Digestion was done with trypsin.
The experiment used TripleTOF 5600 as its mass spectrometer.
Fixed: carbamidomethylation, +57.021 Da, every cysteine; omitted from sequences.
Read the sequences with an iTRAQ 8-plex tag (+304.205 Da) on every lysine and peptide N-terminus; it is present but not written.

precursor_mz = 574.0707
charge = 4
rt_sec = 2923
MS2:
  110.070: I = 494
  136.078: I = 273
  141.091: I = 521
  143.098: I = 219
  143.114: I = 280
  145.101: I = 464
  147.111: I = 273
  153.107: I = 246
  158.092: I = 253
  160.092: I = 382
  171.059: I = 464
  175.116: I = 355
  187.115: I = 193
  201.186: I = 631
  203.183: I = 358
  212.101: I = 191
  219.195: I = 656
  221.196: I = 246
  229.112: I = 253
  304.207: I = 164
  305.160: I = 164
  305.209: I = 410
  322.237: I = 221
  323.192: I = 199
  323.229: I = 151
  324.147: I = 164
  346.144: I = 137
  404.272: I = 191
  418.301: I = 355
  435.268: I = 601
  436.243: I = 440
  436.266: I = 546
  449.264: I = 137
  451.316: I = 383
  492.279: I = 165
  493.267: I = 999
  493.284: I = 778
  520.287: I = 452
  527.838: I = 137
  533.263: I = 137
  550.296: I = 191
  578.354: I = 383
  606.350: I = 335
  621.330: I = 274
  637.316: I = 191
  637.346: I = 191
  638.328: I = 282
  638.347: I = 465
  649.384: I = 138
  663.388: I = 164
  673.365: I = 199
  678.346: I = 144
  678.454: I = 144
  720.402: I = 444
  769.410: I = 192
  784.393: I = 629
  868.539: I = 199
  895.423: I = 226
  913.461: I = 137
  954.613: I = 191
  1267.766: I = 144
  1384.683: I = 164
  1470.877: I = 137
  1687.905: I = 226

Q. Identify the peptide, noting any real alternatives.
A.
1. MGIGGLDKEFSDIFR | 90%

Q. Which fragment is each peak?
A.
mz,ion
158.092,y1-NH3
175.116,y1
305.160,y2-NH3
305.209,whole tag
435.268,y3
436.243,b1
493.267,b2
533.263,y4-NH3
550.296,y4
578.354,a3
606.350,b3
637.316,y5
663.388,b4
673.365,y8++
720.402,b5
784.393,y6
895.423,y7-H2O
1687.905,y12

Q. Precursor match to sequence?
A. The expected m/z is 574.0672, making the error +6.1 ppm.